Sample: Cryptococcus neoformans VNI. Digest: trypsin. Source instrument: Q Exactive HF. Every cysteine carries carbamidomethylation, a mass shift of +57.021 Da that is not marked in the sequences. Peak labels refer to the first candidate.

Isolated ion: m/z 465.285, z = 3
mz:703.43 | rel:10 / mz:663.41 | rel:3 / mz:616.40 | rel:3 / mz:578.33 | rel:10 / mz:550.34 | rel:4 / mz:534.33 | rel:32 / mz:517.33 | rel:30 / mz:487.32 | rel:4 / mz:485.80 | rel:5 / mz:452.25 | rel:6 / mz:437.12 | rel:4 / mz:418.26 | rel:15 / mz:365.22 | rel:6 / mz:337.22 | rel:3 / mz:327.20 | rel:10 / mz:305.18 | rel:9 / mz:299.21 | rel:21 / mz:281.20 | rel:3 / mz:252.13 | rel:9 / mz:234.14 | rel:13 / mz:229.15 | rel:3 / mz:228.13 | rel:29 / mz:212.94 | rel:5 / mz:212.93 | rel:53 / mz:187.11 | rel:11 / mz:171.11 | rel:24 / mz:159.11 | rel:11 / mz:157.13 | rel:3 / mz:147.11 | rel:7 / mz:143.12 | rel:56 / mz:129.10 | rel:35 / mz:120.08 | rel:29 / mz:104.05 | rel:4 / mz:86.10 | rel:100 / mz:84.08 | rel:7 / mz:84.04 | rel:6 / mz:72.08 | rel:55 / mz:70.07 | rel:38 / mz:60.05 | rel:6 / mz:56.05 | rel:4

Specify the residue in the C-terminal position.
K, lysine.

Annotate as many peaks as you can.
| m/z | ion |
|---|---|
| 60.05 | Imm-S |
| 70.07 | Imm-P |
| 72.08 | Imm-V |
| 84.08 | Imm-K-NH3 |
| 86.10 | Imm-L/I |
| 129.10 | y1-H2O |
| 143.12 | a2 |
| 147.11 | y1 |
| 159.11 | internal SV-CO |
| 171.11 | b2 |
| 187.11 | internal SV |
| 228.13 | b3 |
| 234.14 | y2 |
| 252.13 | internal PPG |
| 299.21 | a4 |
| 305.18 | y3 |
| 327.20 | b4 |
| 365.22 | internal PPGL |
| 418.26 | y4 |
| 452.25 | internal PPGLS |
| 485.80 | y10++ |
| 517.33 | y5 |
| 534.33 | y11++ |
| 550.34 | a7 |
| 578.33 | b7 |
| 616.40 | y6 |
| 703.43 | y7 |

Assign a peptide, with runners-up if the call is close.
{"GLGVPPGLSVVLASK": "99%"}

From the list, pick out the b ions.
b2, b3, b4 and b7.